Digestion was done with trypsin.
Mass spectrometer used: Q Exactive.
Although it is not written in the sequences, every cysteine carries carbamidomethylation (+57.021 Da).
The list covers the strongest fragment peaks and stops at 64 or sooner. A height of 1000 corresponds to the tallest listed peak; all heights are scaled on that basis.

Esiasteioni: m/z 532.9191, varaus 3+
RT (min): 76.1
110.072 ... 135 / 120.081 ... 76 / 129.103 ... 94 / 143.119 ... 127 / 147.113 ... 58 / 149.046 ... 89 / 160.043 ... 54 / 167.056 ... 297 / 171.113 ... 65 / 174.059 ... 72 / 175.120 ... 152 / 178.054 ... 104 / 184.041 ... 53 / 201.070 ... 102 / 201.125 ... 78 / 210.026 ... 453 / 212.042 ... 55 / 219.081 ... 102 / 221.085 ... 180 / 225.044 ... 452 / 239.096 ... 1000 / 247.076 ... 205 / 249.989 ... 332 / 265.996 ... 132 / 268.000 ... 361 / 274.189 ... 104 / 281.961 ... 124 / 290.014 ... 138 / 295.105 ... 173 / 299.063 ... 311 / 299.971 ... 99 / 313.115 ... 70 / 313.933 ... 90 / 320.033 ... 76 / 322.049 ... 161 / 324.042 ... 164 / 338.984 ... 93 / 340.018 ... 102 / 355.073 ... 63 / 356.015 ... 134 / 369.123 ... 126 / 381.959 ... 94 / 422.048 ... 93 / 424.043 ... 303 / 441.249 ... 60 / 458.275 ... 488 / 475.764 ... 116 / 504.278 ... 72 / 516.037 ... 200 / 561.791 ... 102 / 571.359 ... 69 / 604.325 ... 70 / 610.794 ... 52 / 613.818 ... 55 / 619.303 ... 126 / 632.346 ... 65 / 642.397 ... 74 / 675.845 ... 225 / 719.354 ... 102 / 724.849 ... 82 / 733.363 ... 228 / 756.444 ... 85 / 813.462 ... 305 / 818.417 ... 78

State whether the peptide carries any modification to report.
Nope.

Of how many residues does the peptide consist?
15 amino acid residues.

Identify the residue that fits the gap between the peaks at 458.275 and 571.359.
Peak-to-peak difference 113.084; matches leucine or isoleucine (L/I), residue mass 113.084.

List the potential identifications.
MDLDDGHGNALPSVR [0.99]

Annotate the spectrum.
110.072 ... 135 imm. H / 120.081 ... 76 none / 129.103 ... 94 none / 143.119 ... 127 none / 147.113 ... 58 none / 149.046 ... 89 none / 160.043 ... 54 none / 167.056 ... 297 none / 171.113 ... 65 none / 174.059 ... 72 none / 175.120 ... 152 y1 / 178.054 ... 104 none / 184.041 ... 53 none / 201.070 ... 102 none / 201.125 ... 78 none / 210.026 ... 453 none / 212.042 ... 55 none / 219.081 ... 102 a2 / 221.085 ... 180 none / 225.044 ... 452 none / 239.096 ... 1000 none / 247.076 ... 205 b2 / 249.989 ... 332 none / 265.996 ... 132 none / 268.000 ... 361 none / 274.189 ... 104 y2 / 281.961 ... 124 none / 290.014 ... 138 none / 295.105 ... 173 none / 299.063 ... 311 none / 299.971 ... 99 none / 313.115 ... 70 none / 313.933 ... 90 none / 320.033 ... 76 none / 322.049 ... 161 none / 324.042 ... 164 none / 338.984 ... 93 none / 340.018 ... 102 none / 355.073 ... 63 none / 356.015 ... 134 none / 369.123 ... 126 none / 381.959 ... 94 none / 422.048 ... 93 none / 424.043 ... 303 none / 441.249 ... 60 y4-17 / 458.275 ... 488 y4 / 475.764 ... 116 y9^2 / 504.278 ... 72 y10^2 / 516.037 ... 200 none / 561.791 ... 102 y11^2 / 571.359 ... 69 y5 / 604.325 ... 70 none / 610.794 ... 52 y12-17^2 / 613.818 ... 55 none / 619.303 ... 126 y12^2 / 632.346 ... 65 none / 642.397 ... 74 y6 / 675.845 ... 225 y13^2 / 719.354 ... 102 none / 724.849 ... 82 y14-17^2 / 733.363 ... 228 y14^2 / 756.444 ... 85 y7 / 813.462 ... 305 y8 / 818.417 ... 78 none

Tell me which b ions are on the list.
b2.

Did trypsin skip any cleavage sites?
No site was missed.